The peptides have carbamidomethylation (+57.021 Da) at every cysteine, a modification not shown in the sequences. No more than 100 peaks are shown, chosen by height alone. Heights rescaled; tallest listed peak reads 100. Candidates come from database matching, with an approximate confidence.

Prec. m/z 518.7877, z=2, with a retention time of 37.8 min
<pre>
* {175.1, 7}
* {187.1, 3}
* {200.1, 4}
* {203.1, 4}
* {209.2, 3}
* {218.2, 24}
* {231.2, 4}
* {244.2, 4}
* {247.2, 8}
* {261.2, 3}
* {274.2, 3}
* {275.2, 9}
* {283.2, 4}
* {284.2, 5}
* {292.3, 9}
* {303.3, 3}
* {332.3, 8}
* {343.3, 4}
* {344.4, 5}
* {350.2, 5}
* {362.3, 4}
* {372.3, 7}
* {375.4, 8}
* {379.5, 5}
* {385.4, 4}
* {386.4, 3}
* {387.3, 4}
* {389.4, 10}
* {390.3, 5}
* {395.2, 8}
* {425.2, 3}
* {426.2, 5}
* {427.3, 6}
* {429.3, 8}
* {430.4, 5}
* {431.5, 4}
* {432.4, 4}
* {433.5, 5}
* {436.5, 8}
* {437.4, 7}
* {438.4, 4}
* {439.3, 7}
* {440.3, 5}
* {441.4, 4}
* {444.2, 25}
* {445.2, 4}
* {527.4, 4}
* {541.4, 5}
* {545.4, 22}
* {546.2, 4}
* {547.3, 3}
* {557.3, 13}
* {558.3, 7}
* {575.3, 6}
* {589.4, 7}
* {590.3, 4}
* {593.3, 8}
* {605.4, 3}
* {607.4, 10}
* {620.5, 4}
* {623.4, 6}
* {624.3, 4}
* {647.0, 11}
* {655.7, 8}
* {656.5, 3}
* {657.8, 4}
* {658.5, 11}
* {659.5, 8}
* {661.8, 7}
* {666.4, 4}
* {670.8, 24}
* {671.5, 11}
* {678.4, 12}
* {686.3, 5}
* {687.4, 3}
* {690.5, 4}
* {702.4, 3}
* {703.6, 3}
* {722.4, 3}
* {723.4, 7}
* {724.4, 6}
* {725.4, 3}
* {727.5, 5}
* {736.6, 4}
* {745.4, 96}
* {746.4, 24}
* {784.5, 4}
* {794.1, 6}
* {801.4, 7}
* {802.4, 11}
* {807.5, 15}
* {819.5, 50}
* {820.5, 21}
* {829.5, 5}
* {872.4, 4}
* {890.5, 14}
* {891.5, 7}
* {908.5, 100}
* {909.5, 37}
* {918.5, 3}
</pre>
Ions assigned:
218.2	y2 +AK
444.2	y4 +PE
545.4	y5 +T
658.5	y6 +I
745.4	y7 +S
908.5	y8 +Y
292.3	b2 +KY
593.3	b5 +SIT
690.5	b6 +P
819.5	b7 +E
890.5	b8 +A
274.2	b2-18
275.2	b2-17
362.3	b3-17
575.3	b5-18
801.4	b7-18
802.4	b7-17
445.2	y4+i
546.2	y5+i
746.4	y7+i
820.5	b7+i
909.5	y8+i
Candidate sequences: {"KYSITPEAK": 0.99}
Modified residues: none; Explained intensity: 52%; Backbone bonds with an ion: 8 of 8; From protein: peptidylprolyl isomerase (B9G79_00070, A0A1Z3N3M0); Taxon: Bdellovibrio bacteriovorus; Order taken from the database: none

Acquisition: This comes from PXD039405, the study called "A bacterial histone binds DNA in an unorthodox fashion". Sample details: organism: Bdellovibrio bacteriovorus; material: cells; extract: sucrose gradient top fraction (soluble cytosolic proteins); method: LTQ Orbitrap Velos, CID, 120 min stepped gradient. The proteins underwent trypsin digestion. The spectra were recorded with CID fragmentation. Fragment tolerance: 0.5 m/z.